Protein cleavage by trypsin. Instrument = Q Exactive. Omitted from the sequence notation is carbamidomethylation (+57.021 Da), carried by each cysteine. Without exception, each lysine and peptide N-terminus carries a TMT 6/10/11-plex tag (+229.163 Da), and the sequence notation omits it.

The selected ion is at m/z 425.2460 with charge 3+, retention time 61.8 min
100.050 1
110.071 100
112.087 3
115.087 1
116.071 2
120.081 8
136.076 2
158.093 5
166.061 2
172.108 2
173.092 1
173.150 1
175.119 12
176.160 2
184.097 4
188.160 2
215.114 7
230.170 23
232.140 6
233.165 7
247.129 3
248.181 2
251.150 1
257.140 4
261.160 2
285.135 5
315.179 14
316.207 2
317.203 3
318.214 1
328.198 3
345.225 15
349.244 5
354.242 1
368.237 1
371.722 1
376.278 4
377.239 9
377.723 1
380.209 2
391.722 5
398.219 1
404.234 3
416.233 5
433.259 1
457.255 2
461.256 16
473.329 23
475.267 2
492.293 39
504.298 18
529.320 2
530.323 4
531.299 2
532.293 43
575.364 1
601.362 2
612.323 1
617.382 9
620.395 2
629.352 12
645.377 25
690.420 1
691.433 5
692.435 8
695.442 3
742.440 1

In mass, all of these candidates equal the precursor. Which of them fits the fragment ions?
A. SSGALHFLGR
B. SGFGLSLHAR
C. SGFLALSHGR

Option: A; peptide: SSGALHFLGR. Matched b and y fragment ions: 14 for A, 2 for B and 3 for C.

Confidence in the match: 99%
Assignments: 110.071 is H immonium; 112.087 is R-NH3 immonium; 120.081 is F immonium; 158.093 is y1-NH3; 175.119 is y1; 215.114 is y2-NH3; 230.170 is cleaved tag; 232.140 is y2; 233.165 is int FL-CO; 251.150 is int LH; 257.140 is int HF-CO; 261.160 is int FL; 285.135 is int HF; 315.179 is y5²⁺; 317.203 is b1; 328.198 is y3-NH3; 345.225 is y3; 371.722 is y6²⁺; 391.722 is b6²⁺; 398.219 is int LHF; 404.234 is b2; 433.259 is a3; 461.256 is b3; 475.267 is y4-NH3; 492.293 is y4; 504.298 is a4; 532.293 is b4; 612.323 is y5-NH3; 617.382 is a5; 629.352 is y5; 645.377 is b5; 742.440 is y6